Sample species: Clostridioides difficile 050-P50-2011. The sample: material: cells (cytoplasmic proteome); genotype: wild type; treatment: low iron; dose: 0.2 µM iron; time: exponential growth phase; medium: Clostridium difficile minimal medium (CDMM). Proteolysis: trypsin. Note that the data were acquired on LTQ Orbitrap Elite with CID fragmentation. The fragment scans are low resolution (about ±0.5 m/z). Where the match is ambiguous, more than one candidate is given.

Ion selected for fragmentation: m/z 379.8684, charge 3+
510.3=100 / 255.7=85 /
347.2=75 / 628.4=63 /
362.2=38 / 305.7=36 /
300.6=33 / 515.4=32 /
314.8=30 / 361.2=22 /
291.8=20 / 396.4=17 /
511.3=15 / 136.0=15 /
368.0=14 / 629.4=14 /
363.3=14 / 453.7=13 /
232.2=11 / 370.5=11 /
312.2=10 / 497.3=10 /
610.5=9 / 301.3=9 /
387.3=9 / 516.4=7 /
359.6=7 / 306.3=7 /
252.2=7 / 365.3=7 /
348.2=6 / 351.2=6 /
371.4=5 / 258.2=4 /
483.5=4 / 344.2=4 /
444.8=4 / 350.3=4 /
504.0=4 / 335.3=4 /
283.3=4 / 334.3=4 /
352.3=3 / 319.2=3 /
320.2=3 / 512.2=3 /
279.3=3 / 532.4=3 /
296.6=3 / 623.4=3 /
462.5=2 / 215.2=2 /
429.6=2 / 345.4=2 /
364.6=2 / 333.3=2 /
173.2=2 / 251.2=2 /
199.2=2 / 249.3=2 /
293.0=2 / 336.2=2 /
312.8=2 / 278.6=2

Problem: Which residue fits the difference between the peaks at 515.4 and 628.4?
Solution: gap=113.0; residue=leucine or isoleucine (L/I); residue mass=113.1

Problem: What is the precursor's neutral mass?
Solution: The value is 1136.583 Da, the product of (m/z − 1.00728) and 3.

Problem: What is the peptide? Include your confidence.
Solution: DGKLTLYDGR (confidence 99%)

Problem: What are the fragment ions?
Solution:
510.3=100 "y4" / 255.7=85 "y4++" /
347.2=75 "y3" / 628.4=63 "b6" /
362.2=38 "n/a" / 305.7=36 "b6-H2O++" /
300.6=33 "n/a" / 515.4=32 "b5" /
314.8=30 "b6++" / 361.2=22 "n/a" /
291.8=20 "n/a" / 396.4=17 "b7++ or b4-H2O" /
511.3=15 "y4 isotope" / 136.0=15 "imm. Y" /
368.0=14 "n/a" / 629.4=14 "b6 isotope" /
363.3=14 "n/a" / 453.7=13 "b8++" /
232.2=11 "y2" / 370.5=11 "n/a" /
312.2=10 "y5++" / 497.3=10 "b5-H2O" /
610.5=9 "n/a" / 301.3=9 "b3" /
387.3=9 "b7-H2O++" / 516.4=7 "b5 isotope" /
359.6=7 "n/a" / 306.3=7 "n/a" /
252.2=7 "n/a" / 365.3=7 "n/a" /
348.2=6 "n/a" / 351.2=6 "n/a" /
371.4=5 "n/a" / 258.2=4 "b5++" /
483.5=4 "n/a" / 344.2=4 "n/a" /
444.8=4 "n/a" / 350.3=4 "n/a" /
504.0=4 "n/a" / 335.3=4 "n/a" /
283.3=4 "n/a" / 334.3=4 "n/a" /
352.3=3 "n/a" / 319.2=3 "n/a" /
320.2=3 "n/a" / 512.2=3 "n/a" /
279.3=3 "n/a" / 532.4=3 "n/a" /
296.6=3 "n/a" / 623.4=3 "y5" /
462.5=2 "n/a" / 215.2=2 "n/a" /
429.6=2 "n/a" / 345.4=2 "n/a" /
364.6=2 "n/a" / 333.3=2 "n/a" /
173.2=2 "n/a" / 251.2=2 "n/a" /
199.2=2 "n/a" / 249.3=2 "n/a" /
293.0=2 "n/a" / 336.2=2 "n/a" /
312.8=2 "n/a" / 278.6=2 "n/a"